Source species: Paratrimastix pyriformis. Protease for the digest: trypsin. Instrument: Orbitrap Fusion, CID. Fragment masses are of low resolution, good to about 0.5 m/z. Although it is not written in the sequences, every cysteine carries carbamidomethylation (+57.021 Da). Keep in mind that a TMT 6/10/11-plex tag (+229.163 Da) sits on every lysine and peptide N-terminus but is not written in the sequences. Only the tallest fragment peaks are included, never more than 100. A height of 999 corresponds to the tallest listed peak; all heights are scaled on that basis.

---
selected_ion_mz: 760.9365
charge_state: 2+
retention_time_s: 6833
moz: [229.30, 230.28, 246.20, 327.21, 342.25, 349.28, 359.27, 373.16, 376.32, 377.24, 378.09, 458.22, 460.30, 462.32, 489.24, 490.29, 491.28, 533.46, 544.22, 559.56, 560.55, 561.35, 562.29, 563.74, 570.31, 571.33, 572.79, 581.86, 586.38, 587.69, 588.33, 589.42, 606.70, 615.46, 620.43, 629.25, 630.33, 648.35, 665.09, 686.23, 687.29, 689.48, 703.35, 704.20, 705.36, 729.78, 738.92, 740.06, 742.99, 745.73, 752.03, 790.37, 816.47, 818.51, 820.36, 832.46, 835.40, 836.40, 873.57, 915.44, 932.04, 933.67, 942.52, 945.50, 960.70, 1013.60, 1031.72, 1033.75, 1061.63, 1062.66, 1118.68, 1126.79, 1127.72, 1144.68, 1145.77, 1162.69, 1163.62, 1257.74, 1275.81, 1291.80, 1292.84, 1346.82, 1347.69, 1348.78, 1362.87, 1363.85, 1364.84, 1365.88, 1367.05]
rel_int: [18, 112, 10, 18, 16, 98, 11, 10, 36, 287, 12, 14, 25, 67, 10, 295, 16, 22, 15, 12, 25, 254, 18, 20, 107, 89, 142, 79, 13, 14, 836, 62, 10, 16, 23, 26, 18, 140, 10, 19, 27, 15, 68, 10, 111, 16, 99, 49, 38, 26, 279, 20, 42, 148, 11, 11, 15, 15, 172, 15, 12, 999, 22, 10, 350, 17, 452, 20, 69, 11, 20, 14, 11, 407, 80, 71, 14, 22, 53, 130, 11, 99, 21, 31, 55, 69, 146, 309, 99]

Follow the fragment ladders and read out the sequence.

For the precursor at m/z 760.9365 in charge state 2+, the neutral mass is 1519.858 Da.

We read the y series from the C-terminus, starting from water plus a proton (19.018):
y? 460.30: +441.28 = a gap of unknown composition
y? 588.33: +128.03 = Q
y? 703.35: +115.02 = D
y? 816.47: +113.12 = L/I
y? 873.57: +57.10 = G
y? 960.70: +87.13 = S
y? 1031.72: +71.02 = A
y? 1144.68: +112.96 = L/I
Remaining mass between the last y ion and MH+: 376.19 = F with the terminal +229.16

The b series goes from the N-terminus, and its starting value is a proton (1.007):
b1 377.24: +376.23 = F with the terminal +229.16
b2 490.29: +113.05 = L/I
b3 561.35: +71.06 = A
b4 648.35: +87.00 = S
b5 705.36: +57.01 = G
b6 818.51: +113.15 = L/I
b7 933.67: +115.16 = D
b8 1061.63: +127.96 = Q
b9 1162.69: +101.06 = T
b10 1275.81: +113.12 = L/I
b11 1346.82: +71.01 = A
The gap from the last b ion to the whole peptide (MH+, less water) is 156.04, which corresponds to R

It matches FLASGLDQTLAR, which is 1519.856 Da by calculation. Telling L from I takes more than these masses.

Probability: 99%
Explained peaks:
ion	m/z
a1	349.28
b1	377.24
b1+i	378.09
y4	460.30
a2	462.32
b2	490.29
b2+i	491.28
a3	533.46
b3	561.35
b3+i	562.29
y5-H2O	570.31
y11(2+)	572.79
y5	588.33
y5+i	589.42
a4	620.43
b4	648.35
b5-H2O	687.29
y6	703.35
y6+i	704.20
b5	705.36
prec-H2O(2+)	752.03
y7	816.47
b6	818.51
y8	873.57
b7	933.67
y9-H2O	942.52
y9	960.70
y10	1031.72
b8	1061.63
b8+i	1062.66
y11	1144.68
y11+i	1145.77
b9	1162.69
b9+i	1163.62
b10-H2O	1257.74
b10	1275.81
b11	1346.82
b11+i	1347.69